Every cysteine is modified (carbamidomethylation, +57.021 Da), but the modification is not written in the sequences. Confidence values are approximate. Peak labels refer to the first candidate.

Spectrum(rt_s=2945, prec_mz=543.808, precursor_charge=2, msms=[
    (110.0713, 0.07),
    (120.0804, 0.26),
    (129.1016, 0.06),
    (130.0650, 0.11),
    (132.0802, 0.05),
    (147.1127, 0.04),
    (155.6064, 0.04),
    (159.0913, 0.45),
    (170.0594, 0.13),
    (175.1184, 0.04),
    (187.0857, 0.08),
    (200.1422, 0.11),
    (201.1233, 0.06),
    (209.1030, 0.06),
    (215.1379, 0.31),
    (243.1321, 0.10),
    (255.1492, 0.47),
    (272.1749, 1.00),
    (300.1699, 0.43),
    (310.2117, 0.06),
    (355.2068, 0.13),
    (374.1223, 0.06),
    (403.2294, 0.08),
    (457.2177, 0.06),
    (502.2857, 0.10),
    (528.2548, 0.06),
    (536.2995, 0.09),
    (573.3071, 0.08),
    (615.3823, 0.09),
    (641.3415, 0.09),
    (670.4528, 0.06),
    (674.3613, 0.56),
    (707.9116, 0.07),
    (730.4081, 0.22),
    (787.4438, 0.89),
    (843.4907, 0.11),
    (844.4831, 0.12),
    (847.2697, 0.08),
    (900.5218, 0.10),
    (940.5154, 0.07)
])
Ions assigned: 110.0713 is imm(H) | 120.0804 is imm(F) | 129.1016 is y(1)-H2O | 147.1127 is y(1) | 159.0913 is imm(W) | 201.1233 is y(2)-NH3 | 209.1030 is internal-HA | 215.1379 is internal-IT | 243.1321 is y(4)-NH3^2+ | 272.1749 is a(2) | 300.1699 is b(2) | 355.2068 is y(3) | 457.2177 is internal-TAFH | 502.2857 is y(4) | 573.3071 is y(5) | 674.3613 is y(6) | 787.4438 is y(7) | 900.5218 is y(8) | 940.5154 is b(8)
Proposed peptide: WLITAFHAK
Probability: 99%
Molecular formula: C54H79N13O11
Calculated monoisotopic mass: 1085.6022 Da
Explained intensity: 68%
Backbone bonds with an ion: 7 of 8
Source protein: TGF-beta receptor type-2 (TGFBR2, P37173)
Position in protein: 322-330
Measured neutral mass: 1085.601 Da
Residues whose order the peaks leave open: H7-A8

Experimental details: Sample organism: Homo sapiens. Fragmentation mode: HCD.